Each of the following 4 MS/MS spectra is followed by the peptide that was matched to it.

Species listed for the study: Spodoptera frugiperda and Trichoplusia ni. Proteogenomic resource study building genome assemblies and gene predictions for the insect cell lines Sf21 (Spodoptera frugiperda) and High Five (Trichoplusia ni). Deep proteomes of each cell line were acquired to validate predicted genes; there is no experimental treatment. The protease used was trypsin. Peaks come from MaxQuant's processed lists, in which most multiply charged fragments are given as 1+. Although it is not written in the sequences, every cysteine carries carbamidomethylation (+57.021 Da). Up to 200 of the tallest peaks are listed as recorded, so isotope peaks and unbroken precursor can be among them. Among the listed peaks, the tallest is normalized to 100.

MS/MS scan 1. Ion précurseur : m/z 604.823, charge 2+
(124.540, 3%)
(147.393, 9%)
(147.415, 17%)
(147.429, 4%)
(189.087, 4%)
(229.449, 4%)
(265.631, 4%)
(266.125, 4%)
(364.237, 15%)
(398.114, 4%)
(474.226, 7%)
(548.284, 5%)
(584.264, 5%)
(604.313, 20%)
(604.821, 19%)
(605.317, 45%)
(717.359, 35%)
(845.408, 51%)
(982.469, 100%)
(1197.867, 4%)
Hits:
1) ILHQGEENIR, 90%
Molecular formula: C51H85N17O17; Explained intensity: 58%
Ions assigned: 982.469 -> y8, 845.408 -> y7, 717.359 -> y6, 364.237 -> b3, 548.284 -> y9++, 266.125 -> int(HQ)

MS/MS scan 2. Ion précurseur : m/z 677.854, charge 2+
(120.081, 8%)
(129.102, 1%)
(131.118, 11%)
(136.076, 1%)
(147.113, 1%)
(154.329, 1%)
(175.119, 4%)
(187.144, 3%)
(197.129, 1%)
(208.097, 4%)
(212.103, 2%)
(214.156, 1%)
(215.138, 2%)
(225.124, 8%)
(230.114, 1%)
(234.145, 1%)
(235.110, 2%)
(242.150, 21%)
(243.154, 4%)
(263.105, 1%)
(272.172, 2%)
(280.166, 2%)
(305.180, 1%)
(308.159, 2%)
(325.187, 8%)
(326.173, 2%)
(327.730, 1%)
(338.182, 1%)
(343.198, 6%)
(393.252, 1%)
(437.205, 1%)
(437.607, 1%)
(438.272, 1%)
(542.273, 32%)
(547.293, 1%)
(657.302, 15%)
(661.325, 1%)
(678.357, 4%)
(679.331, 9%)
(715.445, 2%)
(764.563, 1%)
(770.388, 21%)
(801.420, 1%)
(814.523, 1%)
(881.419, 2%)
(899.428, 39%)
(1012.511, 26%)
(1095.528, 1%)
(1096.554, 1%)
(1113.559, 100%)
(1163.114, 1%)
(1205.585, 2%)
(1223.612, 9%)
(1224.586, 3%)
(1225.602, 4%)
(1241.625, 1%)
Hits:
1) IQTIEIDGFYR, 99%
Molecular formula: C62H95N15O19; Explained intensity: 84%; Protein match: Sister chromatid cohesion protein DCC1 (LOC113494265, A0A7E5VJ17)
Ions assigned: 1113.559 -> y9, 899.428 -> y7, 542.273 -> y4, 1012.511 -> y8, 770.388 -> y6, 242.150 -> b2, 657.302 -> y5, 1223.612 -> y10-H2O, 120.081 -> imm F, 325.187 -> b3-H2O, 225.124 -> b2-NH3, 343.198 -> b3, 175.119 -> y1, 243.154 -> b2 isotope, 1224.586 -> y10-NH3, 187.144 -> int(TI-CO), 212.103 -> int(QT-H2O), 326.173 -> b3-NH3, 215.138 -> int(TI), 881.419 -> y7-H2O, 438.272 -> b4-H2O, 1241.625 -> y10, 214.156 -> a2, 230.114 -> int(QT), 197.129 -> int(TI-H2O), 136.076 -> imm Y, 338.182 -> y2

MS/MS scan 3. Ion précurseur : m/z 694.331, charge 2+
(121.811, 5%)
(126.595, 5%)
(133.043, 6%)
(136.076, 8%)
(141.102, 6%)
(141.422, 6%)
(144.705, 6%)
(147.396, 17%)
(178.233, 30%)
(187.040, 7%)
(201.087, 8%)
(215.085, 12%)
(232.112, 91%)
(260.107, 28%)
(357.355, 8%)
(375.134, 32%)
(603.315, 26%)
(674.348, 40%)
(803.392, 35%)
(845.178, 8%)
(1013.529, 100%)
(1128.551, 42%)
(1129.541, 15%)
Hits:
1) CVDPLEAGPSGSAK, 90%
Molecular formula: C57H94N16O22S; Explained intensity: 75%
Ions assigned: 1013.529 -> y11, 232.112 -> a2, 1128.551 -> y12, 674.348 -> y8, 803.392 -> y9, 375.134 -> b3, 260.107 -> b2, 603.315 -> y7, 201.087 -> int(EA), 133.043 -> a1

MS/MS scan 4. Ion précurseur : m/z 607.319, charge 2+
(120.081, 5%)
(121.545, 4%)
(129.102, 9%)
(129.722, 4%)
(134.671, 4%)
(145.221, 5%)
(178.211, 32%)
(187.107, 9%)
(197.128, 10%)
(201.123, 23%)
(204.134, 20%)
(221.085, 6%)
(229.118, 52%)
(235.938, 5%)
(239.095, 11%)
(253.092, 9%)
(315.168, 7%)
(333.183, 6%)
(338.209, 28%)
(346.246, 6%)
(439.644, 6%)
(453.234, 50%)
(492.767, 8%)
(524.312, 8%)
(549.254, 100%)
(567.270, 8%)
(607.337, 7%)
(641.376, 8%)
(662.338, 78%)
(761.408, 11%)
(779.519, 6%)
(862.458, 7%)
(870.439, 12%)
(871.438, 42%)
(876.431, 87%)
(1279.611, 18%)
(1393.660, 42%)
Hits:
1) (-17.03)-QIIDVISEEGK, 99%
Molecular formula: C53H88N12O20; Explained intensity: 65%; Protein match: UPF0415 protein C7orf25 homolog (LOC113500758, A0A7E5WAH8)
Ions assigned: 549.254 -> y5, 876.431 -> y8, 662.338 -> y6, 229.118 -> int(ID), 453.234 -> b4, 338.209 -> b3, 201.123 -> int(IS), 204.134 -> y2, 761.408 -> y7, 197.128 -> a2, 187.107 -> y2-NH3, 129.102 -> y1-H2O, 315.168 -> y3-H2O, 333.183 -> y3